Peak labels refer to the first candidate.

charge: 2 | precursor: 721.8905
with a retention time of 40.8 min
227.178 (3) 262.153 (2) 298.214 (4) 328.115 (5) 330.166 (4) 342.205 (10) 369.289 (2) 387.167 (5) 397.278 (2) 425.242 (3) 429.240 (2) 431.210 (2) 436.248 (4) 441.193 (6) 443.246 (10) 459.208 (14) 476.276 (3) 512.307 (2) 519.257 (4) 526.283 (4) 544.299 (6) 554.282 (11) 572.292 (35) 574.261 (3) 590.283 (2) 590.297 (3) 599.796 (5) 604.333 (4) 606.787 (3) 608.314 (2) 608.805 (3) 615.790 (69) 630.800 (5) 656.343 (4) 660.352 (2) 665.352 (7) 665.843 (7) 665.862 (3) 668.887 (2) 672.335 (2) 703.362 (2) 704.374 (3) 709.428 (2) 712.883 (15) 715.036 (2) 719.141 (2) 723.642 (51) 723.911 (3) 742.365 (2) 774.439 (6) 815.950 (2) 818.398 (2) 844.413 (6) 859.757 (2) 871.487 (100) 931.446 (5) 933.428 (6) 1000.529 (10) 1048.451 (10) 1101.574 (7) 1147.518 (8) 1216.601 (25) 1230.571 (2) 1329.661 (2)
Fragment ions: b2 (227.178); int. LDT (330.166); b3 (342.205); b4-H2O (425.242); y8^2 (436.248); b4 (443.246); int. LDTE (459.208); y4 (476.276); a5 (544.299); b5-H2O (554.282); b5 (572.292); y11-H2O^2 (599.796); y5 (604.333); y11^2 (608.805); y12-H2O^2 (656.343); y12^2 (665.352); prec-H2O^2 (712.883); y7 (774.439); y8 (871.487); y9 (1000.529); y10 (1101.574); y11 (1216.601)
Peptide call: ILDTEPGLQESLK - 99%
Formula: C63H107N15O23
Matched intensity: 53%
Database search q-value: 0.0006
Protein match: Transmembrane and immunoglobulin domain-containing protein 1 (TMIGD1, Q3T113)
Location: 41-53

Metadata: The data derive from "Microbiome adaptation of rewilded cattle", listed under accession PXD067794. Organism: Bos taurus. Sample conditions: material: feces; setting: rewilded free-ranging herd, forest and coastal foraging; extract: microbial cell protein, in-gel tryptic digest. Proteolytic enzyme: trypsin. Data acquired on timsTOF Pro.